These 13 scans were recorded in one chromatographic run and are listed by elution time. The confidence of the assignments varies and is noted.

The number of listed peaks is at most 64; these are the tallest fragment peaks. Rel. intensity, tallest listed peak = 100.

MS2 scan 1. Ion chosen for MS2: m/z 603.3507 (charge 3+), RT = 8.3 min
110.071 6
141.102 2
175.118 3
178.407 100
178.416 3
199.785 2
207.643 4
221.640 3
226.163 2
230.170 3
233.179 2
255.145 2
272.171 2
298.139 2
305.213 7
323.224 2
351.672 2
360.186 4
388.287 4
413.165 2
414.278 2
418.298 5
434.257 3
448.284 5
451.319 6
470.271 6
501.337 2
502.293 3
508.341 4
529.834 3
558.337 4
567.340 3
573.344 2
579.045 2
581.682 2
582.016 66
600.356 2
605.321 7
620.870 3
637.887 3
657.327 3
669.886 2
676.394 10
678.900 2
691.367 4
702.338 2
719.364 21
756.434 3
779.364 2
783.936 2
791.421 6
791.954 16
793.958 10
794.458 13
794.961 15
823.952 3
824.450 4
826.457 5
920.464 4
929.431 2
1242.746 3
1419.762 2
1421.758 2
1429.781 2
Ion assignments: y1 at 175.118, y2 at 272.171, y4 at 470.271, y7++ at 529.834, y9 at 1242.746, y10++ at 678.900, b7++ at 669.886, y2-NH3 at 255.145, b2-CH4SO at 502.293, p-CH4SO+++ at 582.016, intact tag at 305.213
Candidates:
* [TMTpro]-M[Oxidation]NPSGVK[TMTpro]PTPR (fairly confident)
Bonds covered: 6 of 10
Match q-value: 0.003
Protein match: Kelch domain-containing protein 4 (KLHDC4, Q8TBB5)
Neutral mass: 1807.030 Da

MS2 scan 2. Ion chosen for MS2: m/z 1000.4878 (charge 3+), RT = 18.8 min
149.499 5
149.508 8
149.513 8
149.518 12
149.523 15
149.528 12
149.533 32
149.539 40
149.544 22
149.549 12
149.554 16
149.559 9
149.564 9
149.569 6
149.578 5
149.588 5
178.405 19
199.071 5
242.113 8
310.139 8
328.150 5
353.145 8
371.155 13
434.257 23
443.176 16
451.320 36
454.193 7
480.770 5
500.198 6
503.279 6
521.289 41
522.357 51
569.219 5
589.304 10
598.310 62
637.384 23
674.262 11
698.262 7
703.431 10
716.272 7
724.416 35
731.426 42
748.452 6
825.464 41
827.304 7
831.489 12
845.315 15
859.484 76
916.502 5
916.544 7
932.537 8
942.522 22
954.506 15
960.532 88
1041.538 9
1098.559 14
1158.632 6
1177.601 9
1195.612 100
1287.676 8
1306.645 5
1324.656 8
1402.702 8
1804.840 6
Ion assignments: y1 at 451.320, y2 at 522.357, y3 at 637.384, y4 at 724.416, y5 at 825.464, y6 at 954.506, y7 at 1041.538, y8 at 1098.559, y9 at 1195.612, y9++ at 598.310, y10 at 1324.656, b1 at 434.257, b2 at 521.289, b4 at 731.426, b5 at 859.484, b6 at 960.532, b8 at 1158.632, b9 at 1287.676, b10 at 1402.702, b14 at 1804.840, y9-H2O at 1177.601, y9-H2O++ at 589.304, y10-H2O at 1306.645, b2-H2O at 503.279, b6-H2O at 942.522, a4 at 703.431, a5 at 831.489, a6 at 932.537, internal-PGS at 242.113, internal-PTE-H2O at 310.139, internal-PTE at 328.150, internal-EPGS at 371.155, internal-PTED at 443.176, internal-PTEDG at 500.198
Candidates:
* [TMTpro]-ESPLQTPTEDGSEEPGSETSDAK[TMTpro] (confident)
Bonds covered: 18 of 22
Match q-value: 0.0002
Protein match: Microtubule-associated protein tau (MAPT, P10636)
Neutral mass: 2998.442 Da

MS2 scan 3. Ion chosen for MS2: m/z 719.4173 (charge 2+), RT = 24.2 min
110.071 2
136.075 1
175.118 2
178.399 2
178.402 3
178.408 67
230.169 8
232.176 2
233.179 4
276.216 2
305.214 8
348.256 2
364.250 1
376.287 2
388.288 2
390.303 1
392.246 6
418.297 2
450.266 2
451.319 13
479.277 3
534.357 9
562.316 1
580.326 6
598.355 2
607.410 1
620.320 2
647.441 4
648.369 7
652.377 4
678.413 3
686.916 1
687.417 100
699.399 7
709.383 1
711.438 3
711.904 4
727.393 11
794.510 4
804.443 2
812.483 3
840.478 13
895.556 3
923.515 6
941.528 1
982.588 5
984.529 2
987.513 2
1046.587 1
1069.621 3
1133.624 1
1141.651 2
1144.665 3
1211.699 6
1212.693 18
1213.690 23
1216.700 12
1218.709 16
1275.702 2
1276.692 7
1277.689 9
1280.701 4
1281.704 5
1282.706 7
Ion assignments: y1 at 451.319, y2 at 598.355, y3 at 711.438, y6 at 1046.587, b1 at 392.246, b2 at 479.277, b3 at 580.326, b4 at 727.393, b5 at 840.478, b6 at 987.513, y2-CH4SO at 534.357, y3-CH4SO at 647.441, y4-CH4SO at 794.510, y5-CH4SO at 895.556, y6-CH4SO at 982.588, b3-H2O at 562.316, b4-H2O at 709.383, b6-CH4SO at 923.515, a1 at 364.250, a4 at 699.399, a5 at 812.483, p-CH4SO++ at 687.417, intact tag at 305.214
Candidates:
* [TMTpro]-SSTFLM[Oxidation]K[TMTpro] (fairly confident)
Bonds covered: 6 of 6
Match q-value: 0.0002
Protein match: Telomeric repeat-binding factor 1 (TERF1, P54274)
Neutral mass: 1436.820 Da

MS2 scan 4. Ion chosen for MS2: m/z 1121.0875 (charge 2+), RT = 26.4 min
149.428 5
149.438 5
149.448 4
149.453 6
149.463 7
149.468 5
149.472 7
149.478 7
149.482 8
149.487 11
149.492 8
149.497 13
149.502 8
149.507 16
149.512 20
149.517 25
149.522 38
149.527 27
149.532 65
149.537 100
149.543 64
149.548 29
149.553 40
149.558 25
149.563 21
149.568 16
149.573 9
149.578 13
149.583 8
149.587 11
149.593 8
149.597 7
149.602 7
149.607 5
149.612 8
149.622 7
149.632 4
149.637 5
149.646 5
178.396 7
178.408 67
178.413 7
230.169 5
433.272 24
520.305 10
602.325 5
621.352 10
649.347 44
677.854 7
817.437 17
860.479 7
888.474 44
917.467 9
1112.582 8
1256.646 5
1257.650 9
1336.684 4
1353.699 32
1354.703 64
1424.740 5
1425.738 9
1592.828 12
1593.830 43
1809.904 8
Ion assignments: y5 at 602.325, y8 at 917.467, y11 at 1256.646, y12 at 1353.699, y13 at 1424.740, y15 at 1592.828, b1 at 433.272, b2 at 520.305, b3 at 649.347, b5 at 817.437, b6 at 888.474, y12-NH3 at 1336.684, a3 at 621.352, a6 at 860.479, p-NH3++ at 1112.582
Candidates:
* [TMTpro]-QSEPAAPPLEVSEEQVAR (fairly confident)
Bonds covered: 8 of 17
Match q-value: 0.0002
Protein match: Ubiquitin-associated domain-containing protein 2 (UBAC2, Q8NBM4)
Neutral mass: 2240.160 Da

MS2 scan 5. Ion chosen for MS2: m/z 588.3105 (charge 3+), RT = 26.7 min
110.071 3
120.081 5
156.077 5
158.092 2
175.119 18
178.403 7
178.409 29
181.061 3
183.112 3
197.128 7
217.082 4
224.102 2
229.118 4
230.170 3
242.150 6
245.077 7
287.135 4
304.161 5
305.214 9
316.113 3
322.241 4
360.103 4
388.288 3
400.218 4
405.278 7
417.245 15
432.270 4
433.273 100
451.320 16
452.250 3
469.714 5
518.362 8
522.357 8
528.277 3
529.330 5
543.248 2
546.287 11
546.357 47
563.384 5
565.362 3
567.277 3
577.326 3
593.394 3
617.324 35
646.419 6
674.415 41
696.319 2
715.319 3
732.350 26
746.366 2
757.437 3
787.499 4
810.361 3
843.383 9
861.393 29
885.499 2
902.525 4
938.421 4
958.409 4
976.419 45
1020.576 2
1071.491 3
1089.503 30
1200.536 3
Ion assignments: y1 at 175.119, y2 at 304.161, y3 at 417.245, y4 at 546.287, y5 at 617.324, y6 at 732.350, y7 at 861.393, y8 at 976.419, y9 at 1089.503, b1 at 433.273, b2 at 546.357, b3 at 674.415, b4 at 787.499, b5 at 902.525, y1-NH3 at 158.092, y2-NH3 at 287.135, y3-NH3 at 400.218, y4-H2O at 528.277, y6-NH3 at 715.319, y7-H2O at 843.383, y8-H2O at 958.409, y9-H2O at 1071.491, y10-NH3 at 1200.536, b2-NH3 at 529.330, b5-NH3 at 885.499, a1 at 405.278, a2 at 518.362, a3 at 646.419, internal-DE-CO at 217.082, internal-LD at 229.118, internal-LQ at 242.150, internal-DE at 245.077, internal-EDA at 316.113, internal-DED at 360.103, intact tag at 305.214
Candidates:
* [TMTpro]-QLQLDEDAELER (confident)
Bonds covered: 11 of 11
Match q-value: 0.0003
Protein match: Replication factor C subunit 1 (RFC1, P35251)
Neutral mass: 1761.910 Da

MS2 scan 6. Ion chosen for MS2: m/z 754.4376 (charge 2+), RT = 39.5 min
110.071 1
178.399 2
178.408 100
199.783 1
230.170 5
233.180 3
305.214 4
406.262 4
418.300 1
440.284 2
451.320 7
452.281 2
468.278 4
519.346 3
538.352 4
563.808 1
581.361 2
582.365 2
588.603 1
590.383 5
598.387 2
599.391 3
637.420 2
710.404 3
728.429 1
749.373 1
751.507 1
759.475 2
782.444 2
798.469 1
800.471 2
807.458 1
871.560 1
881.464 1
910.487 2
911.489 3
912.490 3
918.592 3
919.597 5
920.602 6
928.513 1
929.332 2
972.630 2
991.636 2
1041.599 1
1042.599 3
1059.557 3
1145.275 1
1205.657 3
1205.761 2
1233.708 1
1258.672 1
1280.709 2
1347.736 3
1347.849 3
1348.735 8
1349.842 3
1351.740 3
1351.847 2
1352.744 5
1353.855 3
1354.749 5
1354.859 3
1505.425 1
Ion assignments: y1 at 451.320, y2 at 598.387, y4 at 798.469, b1 at 468.278, b2 at 581.361, b3 at 710.404, b5 at 910.487, a1 at 440.284, intact tag at 305.214
Candidates:
* [TMTpro]-YLEAEFK[TMTpro] (fairly confident)
Bonds covered: 5 of 6
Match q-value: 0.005
Protein match: Nonsense-mediated mRNA decay factor SMG5 (SMG5, Q9UPR3)
Neutral mass: 1506.861 Da

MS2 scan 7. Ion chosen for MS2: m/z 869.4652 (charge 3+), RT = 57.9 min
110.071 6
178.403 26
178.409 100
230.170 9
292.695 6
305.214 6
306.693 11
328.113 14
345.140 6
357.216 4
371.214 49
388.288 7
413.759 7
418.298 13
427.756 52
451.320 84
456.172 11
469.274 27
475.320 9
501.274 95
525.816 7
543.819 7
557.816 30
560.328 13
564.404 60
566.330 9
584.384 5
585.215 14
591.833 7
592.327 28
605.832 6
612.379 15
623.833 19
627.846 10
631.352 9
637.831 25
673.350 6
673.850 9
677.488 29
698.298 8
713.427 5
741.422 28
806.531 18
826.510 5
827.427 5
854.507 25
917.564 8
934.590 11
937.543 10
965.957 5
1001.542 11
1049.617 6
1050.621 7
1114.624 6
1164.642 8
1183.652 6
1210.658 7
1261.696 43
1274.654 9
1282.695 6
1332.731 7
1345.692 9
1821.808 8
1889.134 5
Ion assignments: y1 at 451.320, y2 at 564.404, y3 at 677.488, y4 at 806.531, y5 at 934.590, y6 at 1049.617, y7 at 1164.642, y8 at 1261.696, y8++ at 631.352, y9 at 1332.731, b1 at 418.298, b2 at 475.320, b3 at 612.379, b3++ at 306.693, b4 at 741.422, b4++ at 371.214, b5 at 854.507, b5++ at 427.756, b6 at 1001.542, b6++ at 501.274, b7 at 1114.624, b7++ at 557.816, b8 at 1274.654, b8++ at 637.831, b9 at 1345.692, b9++ at 673.350, y5-NH3 at 917.564, b6-CH4SO at 937.543, b7-CH4SO at 1050.621, b8-CH4SO at 1210.658, a3 at 584.384, a4 at 713.427, a5 at 826.510, internal-PDD at 328.113, internal-PDDQ at 456.172, internal-PDDQE at 585.215, internal-PDDQEL at 698.298, imm(H) at 110.071, intact tag at 305.214, b9++ iso1 at 673.850
Candidates:
* [TMTpro]-LGHELM[Oxidation]LC[Carbamidomethyl]APDDQELLK[TMTpro] (confident)
Bonds covered: 16 of 16
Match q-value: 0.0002
Protein match: HAUS augmin-like complex subunit 7 (HAUS7, Q99871)
Neutral mass: 2605.374 Da

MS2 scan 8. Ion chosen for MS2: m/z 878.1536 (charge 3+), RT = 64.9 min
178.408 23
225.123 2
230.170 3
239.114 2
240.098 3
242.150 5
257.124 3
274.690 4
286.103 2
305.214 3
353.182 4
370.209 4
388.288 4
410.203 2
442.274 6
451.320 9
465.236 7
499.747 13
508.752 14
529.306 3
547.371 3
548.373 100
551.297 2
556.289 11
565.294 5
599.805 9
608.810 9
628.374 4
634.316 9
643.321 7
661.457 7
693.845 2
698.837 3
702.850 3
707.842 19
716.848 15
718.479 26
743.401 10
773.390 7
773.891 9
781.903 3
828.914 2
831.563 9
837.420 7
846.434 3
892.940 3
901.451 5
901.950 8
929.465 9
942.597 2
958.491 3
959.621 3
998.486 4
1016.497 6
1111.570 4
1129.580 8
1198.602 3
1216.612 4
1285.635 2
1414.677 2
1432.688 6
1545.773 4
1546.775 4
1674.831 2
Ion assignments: y1 at 451.320, y2 at 548.373, y2++ at 274.690, y3 at 661.457, y4 at 718.479, y5 at 831.563, y6 at 959.621, b1 at 442.274, b2 at 529.306, b3 at 628.374, b4 at 743.401, b6 at 929.465, b6++ at 465.236, b7 at 1016.497, b7++ at 508.752, b8 at 1129.580, b8++ at 565.294, b9 at 1216.612, b9++ at 608.810, b11 at 1432.688, b11++ at 716.848, b12 at 1545.773, b12++ at 773.390, b13++ at 837.420, b14++ at 901.451, y6-NH3 at 942.597, b7-H2O at 998.486, b7-H2O++ at 499.747, b8-H2O at 1111.570, b8-H2O++ at 556.289, b9-H2O at 1198.602, b9-H2O++ at 599.805, b10-H2O at 1285.635, b10-H2O++ at 643.321, b11-H2O at 1414.677, b11-H2O++ at 707.842, b13-NH3++ at 828.914, b14-NH3++ at 892.940, internal-LQ at 242.150, internal-QQ at 257.124, internal-LQQ at 370.209, intact tag at 305.214, b12++ iso1 at 773.891, b14++ iso1 at 901.950, b12 iso1 at 1546.775
Candidates:
* [TMTpro]-HSVDGESLSSELQQLGLPK[TMTpro] (confident)
Bonds covered: 16 of 18
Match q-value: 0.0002
Protein match: COMM domain-containing protein 4 (COMMD4, Q9H0A8)
Neutral mass: 2631.439 Da

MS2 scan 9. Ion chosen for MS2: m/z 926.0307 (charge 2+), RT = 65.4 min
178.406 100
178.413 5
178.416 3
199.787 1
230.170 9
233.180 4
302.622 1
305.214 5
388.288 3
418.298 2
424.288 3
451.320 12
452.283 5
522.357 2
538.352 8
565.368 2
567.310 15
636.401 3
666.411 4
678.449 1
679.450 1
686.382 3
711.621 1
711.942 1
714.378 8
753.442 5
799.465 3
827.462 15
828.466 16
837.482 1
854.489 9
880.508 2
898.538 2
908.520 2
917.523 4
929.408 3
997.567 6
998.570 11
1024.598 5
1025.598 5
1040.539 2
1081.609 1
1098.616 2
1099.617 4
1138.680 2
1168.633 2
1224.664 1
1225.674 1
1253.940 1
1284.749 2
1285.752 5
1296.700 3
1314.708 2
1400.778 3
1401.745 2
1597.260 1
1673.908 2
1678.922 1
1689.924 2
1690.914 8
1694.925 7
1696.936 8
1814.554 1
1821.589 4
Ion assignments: y1 at 451.320, y2 at 538.352, y3 at 666.411, y4 at 753.442, y5 at 854.489, y7 at 1024.598, y9 at 1284.749, b1 at 452.283, b2 at 567.310, b3 at 714.378, b4 at 827.462, b6 at 997.567, b7 at 1098.616, b5-H2O at 908.520, a1 at 424.288, a3 at 686.382, a4 at 799.465, p-NH3++ at 917.523, intact tag at 305.214, y7 iso1 at 1025.598
Candidates:
* [TMTpro]-FDFLVATSQSK[TMTpro] (confident)
Bonds covered: 9 of 10
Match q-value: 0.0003
Protein match: Synergin gamma (SYNRG, Q9UMZ2)
Neutral mass: 1850.047 Da

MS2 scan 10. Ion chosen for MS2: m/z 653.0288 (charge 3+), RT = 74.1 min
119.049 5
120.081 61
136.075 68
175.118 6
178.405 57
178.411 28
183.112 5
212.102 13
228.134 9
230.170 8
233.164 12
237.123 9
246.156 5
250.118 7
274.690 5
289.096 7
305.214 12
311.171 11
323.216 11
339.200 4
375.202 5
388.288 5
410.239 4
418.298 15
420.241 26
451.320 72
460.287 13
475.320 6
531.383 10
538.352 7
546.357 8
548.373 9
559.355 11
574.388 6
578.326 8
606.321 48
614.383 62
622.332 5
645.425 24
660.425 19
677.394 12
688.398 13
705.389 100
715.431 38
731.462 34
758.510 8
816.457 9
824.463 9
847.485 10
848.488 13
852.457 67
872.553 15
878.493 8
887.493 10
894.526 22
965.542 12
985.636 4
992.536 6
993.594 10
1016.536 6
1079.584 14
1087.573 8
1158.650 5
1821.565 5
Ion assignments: y1 at 451.320, y2 at 614.383, y3 at 715.431, y4 at 878.493, y5 at 992.536, b1 at 420.241, b2 at 606.321, b3 at 705.389, b4 at 852.457, b5 at 965.542, b6 at 1079.584, a2 at 578.326, a3 at 677.394, a4 at 824.463, internal-LN at 228.134, internal-FLN at 375.202, imm(F) at 120.081, imm(Y) at 136.075, intact tag at 305.214
Candidates:
* [TMTpro]-DWVFLNYTYK[TMTpro] (leaning)
* [TMTpro]-DWVFINYTYK[TMTpro] (doubtful)
I/L variants: identical fragment masses.
Neutral mass: 1956.065 Da

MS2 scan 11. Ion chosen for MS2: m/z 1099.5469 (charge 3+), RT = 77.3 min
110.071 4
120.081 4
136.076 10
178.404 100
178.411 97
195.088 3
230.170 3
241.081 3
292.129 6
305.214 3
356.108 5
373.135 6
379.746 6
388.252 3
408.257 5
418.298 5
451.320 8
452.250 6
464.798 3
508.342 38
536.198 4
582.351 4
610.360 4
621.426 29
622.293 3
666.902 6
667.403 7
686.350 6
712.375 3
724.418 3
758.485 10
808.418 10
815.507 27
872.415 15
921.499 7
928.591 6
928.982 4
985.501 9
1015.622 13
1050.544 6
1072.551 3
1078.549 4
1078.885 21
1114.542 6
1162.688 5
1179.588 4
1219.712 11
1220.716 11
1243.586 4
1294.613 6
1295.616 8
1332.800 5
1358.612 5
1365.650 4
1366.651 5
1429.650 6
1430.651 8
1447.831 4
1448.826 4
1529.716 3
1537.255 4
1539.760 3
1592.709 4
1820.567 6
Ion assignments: y1 at 451.320, y2 at 508.342, y3 at 621.426, y4 at 758.485, y4++ at 379.746, y5 at 815.507, y5++ at 408.257, y6 at 928.591, y6++ at 464.798, y7 at 1015.622, y8 at 1162.688, y9 at 1219.712, y9++ at 610.360, y10 at 1332.800, y10++ at 666.902, y11 at 1447.831, y11++ at 724.418, b1 at 452.250, b3 at 686.350, b5 at 872.415, b6 at 985.501, b7 at 1114.542, b8 at 1243.586, b9 at 1358.612, b10 at 1429.650, b11 at 1592.709, b5-CH4SO at 808.418, b6-CH4SO at 921.499, b7-CH4SO at 1050.544, b8-CH4SO at 1179.588, b9-CH4SO at 1294.613, b10-CH4SO at 1365.650, internal-GH at 195.088, internal-YQ at 292.129, internal-QED at 373.135, internal-YQED at 536.198, imm(H) at 110.071, imm(F) at 120.081, imm(Y) at 136.076, intact tag at 305.214, y10++ iso1 at 667.403, y9 iso1 at 1220.716, b9-CH4SO iso1 at 1295.616, b10-CH4SO iso1 at 1366.651, b10 iso1 at 1430.651, y11 iso1 at 1448.826
Candidates:
* [TMTpro]-M[Oxidation]SFGEIEEDAYQEDLGFSLGHLGK[TMTpro] (confident)
Bonds covered: 20 of 23
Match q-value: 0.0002
Protein match: U4/U6 small nuclear ribonucleoprotein Prp31 (PRPF31, Q8WWY3)
Neutral mass: 3295.619 Da

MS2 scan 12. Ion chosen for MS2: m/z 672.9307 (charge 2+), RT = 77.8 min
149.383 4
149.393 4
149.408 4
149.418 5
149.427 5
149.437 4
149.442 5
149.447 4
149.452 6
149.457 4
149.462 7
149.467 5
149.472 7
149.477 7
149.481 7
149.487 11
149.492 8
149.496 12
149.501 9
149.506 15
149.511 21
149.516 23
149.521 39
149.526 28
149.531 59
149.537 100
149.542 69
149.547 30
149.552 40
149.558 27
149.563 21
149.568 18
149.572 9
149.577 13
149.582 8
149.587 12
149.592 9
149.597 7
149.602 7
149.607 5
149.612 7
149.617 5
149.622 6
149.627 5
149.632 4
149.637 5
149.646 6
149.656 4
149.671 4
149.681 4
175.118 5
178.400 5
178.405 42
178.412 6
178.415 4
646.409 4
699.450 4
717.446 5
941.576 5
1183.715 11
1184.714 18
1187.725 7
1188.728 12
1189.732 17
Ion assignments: y1 at 175.118, y6 at 699.450, y8 at 941.576, b3 at 646.409, b4 at 717.446
Candidates:
* [TMTpro]-VLEALQVLR (fairly confident)
Bonds covered: 4 of 8
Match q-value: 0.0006
Protein match: WD repeat-containing protein 26 (WDR26, Q9H7D7)
Neutral mass: 1343.847 Da

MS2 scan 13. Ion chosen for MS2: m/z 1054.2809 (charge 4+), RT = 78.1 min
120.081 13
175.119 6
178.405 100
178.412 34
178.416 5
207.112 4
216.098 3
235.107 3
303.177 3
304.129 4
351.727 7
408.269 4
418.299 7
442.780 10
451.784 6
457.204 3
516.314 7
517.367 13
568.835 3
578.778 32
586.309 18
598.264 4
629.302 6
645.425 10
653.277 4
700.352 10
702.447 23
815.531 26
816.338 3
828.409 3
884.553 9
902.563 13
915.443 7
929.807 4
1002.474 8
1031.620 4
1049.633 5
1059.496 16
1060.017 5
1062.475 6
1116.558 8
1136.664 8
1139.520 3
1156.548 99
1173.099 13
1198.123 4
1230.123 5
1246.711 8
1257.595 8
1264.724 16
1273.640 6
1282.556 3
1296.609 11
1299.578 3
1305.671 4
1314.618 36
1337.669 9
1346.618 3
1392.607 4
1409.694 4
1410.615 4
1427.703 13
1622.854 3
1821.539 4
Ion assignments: y1 at 175.119, y2 at 303.177, y4 at 586.309, y5 at 700.352, y6 at 828.409, y7 at 915.443, y8 at 1002.474, y9 at 1059.496, y10 at 1156.548, y10++ at 578.778, y11 at 1257.595, y11++ at 629.302, y12 at 1314.618, y13 at 1427.703, b1 at 418.299, b2 at 517.367, b3 at 645.425, b4 at 702.447, b5 at 815.531, b6 at 902.563, b7 at 1049.633, b8 at 1136.664, b9 at 1264.724, b12 at 1622.854, b16++ at 1060.017, b17++ at 1116.558, b18++ at 1173.099, b19++ at 1230.123, b20++ at 1273.640, b21++ at 1337.669, y10-NH3 at 1139.520, y13-H2O at 1409.694, b6-H2O at 884.553, b7-H2O at 1031.620, b9-H2O at 1246.711, internal-SF-CO at 207.112, internal-SQ at 216.098, internal-SF at 235.107, internal-PGSSQ at 457.204, imm(F) at 120.081
Candidates:
* [TMTpro]-LVQGISFSQPTC[Carbamidomethyl]PDHM[Oxidation]LLNSQLLGTPGSSQNPWQR (confident)
Bonds covered: 28 of 34
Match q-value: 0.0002
Protein match: Serine/threonine-protein kinase Chk1 (CHEK1, O14757)
Neutral mass: 4213.094 Da

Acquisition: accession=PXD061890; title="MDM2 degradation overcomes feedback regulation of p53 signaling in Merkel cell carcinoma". The sample under study is from Homo sapiens. Proteolysis was carried out with trypsin. MS/MS on Orbitrap Fusion Lumos, fragmentation by HCD.